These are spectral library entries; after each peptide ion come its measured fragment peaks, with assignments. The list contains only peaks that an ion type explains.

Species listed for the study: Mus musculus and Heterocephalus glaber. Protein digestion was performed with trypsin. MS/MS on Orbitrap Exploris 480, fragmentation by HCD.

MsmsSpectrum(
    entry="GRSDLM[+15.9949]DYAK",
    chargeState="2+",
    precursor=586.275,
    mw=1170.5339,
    mass=[129.1025, 130.0864, 136.0759, 147.1132, 197.1026, 218.1513, 338.6548, 381.2126, 388.1929, 396.1669, 416.1878, 496.2390, 529.2741, 554.2761, 577.2686, 676.2970, 727.3365, 773.3199, 791.3344, 954.3960, 958.4218, 961.4400, 1025.4364],
    ab=[19, 18, 30, 26, 4, 16, 4, 19, 4, 7, 11, 4, 11, 100, 4, 7, 43, 4, 44, 12, 3, 18, 11],
    annotation=["y1-H2O", "y1-NH3", "imm(Y)", "y1", "b2-NH3", "y2", "b6^2", "y3", "a4", "b7^2", "b4", "y4", "b5", "parent-CH4SO^2", "parent-H2O^2", "b6", "b7-CH4SO", "b7-H2O", "b7", "b8", "y8", "b9-CH4SO", "b9"]
)
Posterior probability: 99%

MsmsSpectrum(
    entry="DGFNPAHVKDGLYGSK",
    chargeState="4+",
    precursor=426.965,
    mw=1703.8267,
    mass=[110.0714, 120.0809, 129.1024, 130.0868, 136.0754, 145.0611, 147.1129, 291.1663, 424.5612, 454.2300, 552.2988, 587.8201, 624.3361, 636.3411, 739.3660, 867.4601],
    ab=[27, 100, 33, 16, 29, 18, 24, 30, 32, 43, 33, 18, 17, 46, 19, 26],
    annotation=["imm(H)", "imm(F)", "y1-H2O", "y1-NH3", "imm(Y)", "a2", "y1", "y3", "y12^3", "y4", "y10^2", "y11^2", "y6", "y12^2", "y7", "y8"]
)
Posterior probability: 99%

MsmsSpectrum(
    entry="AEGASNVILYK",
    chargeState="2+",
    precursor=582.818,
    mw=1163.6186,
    mass=[129.1022, 136.0760, 147.1132, 173.0924, 201.0870, 258.1089, 301.1514, 310.1771, 423.2602, 536.3470, 749.4628, 836.4921, 964.5538],
    ab=[24, 39, 18, 100, 56, 24, 18, 24, 33, 29, 10, 36, 69],
    annotation=["y1-H2O", "imm(Y)", "y1", "a2", "b2", "b3", "internal SNV", "y2", "y3", "y4", "y6", "y7", "y9"]
)
Posterior probability: 99%

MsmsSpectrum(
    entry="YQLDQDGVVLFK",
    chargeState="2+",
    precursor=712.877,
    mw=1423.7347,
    mass=[129.1029, 130.0865, 136.0759, 147.1126, 256.1657, 264.1354, 275.1036, 292.1299, 294.1809, 357.1781, 400.1826, 405.2172, 407.2663, 506.3340, 622.3378, 662.4266, 777.4498, 888.4805, 905.5070, 1020.5368, 1133.6240, 1244.6560],
    ab=[6, 4, 100, 11, 4, 6, 21, 60, 24, 5, 5, 5, 22, 21, 10, 19, 14, 12, 8, 34, 48, 9],
    annotation=["y1-H2O", "y1-NH3", "imm(Y)", "y1", "internal GVV", "a2", "b2-NH3", "b2", "y2", "internal QLD", "internal QDGV", "b3", "y3", "y4", "y11-H2O^2", "y6", "y7", "y8-NH3", "y8", "y9", "y10", "y11-NH3"]
)
Posterior probability: 99%

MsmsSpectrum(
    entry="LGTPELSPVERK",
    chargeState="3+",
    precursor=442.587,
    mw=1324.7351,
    mass=[129.1022, 143.1187, 171.1128, 173.1285, 199.1081, 201.1230, 227.1030, 272.1604, 314.6933, 340.1883, 352.2006, 358.2086, 427.2184, 432.2556, 479.2742, 480.2453, 498.2553, 527.7991, 531.3264, 593.3292, 597.8274, 628.3784, 715.4100, 828.4952, 957.5381, 1054.5809],
    ab=[22, 7, 18, 28, 25, 10, 52, 9, 33, 15, 17, 8, 12, 22, 7, 20, 8, 55, 22, 12, 16, 100, 66, 52, 24, 10],
    annotation=["y1-H2O", "a2", "b2", "internal LS-CO", "internal TP", "internal LS", "internal PE", "b3", "y5^2", "internal PEL", "y9^3", "y6^2", "internal PELS", "y3", "y8^2", "b5-H2O", "b5", "y9^2", "y4", "b6-H2O", "y11-H2O^2", "y5", "y6", "y7", "y8", "y9"]
)
Posterior probability: 99%